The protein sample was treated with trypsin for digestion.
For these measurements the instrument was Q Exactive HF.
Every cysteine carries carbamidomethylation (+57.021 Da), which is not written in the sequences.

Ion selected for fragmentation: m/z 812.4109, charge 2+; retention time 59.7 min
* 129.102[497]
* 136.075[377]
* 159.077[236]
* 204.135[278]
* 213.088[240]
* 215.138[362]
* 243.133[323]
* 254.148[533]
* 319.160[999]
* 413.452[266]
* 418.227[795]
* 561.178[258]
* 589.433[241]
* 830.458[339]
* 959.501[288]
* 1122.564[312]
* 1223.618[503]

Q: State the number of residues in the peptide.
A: 15 residues long.

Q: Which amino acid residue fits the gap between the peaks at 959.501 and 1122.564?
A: The peaks are 163.063 apart, matching tyrosine (Y) with residue mass 163.063.

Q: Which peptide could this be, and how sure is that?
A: GTIETYEEGLIVN(+0.98)GK
Est. probability: 99%
Lower-ranked matches: none in contention

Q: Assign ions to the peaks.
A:
y1-H2O	129.102
Y immonium	136.075
b2	159.077
y2	204.135
int(TI)	215.138
int(IE)	243.133
b3-H2O	254.148
y3	319.160
y4	418.227
y8	830.458
y9	959.501
y10	1122.564
y11	1223.618

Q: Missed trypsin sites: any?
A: None were missed.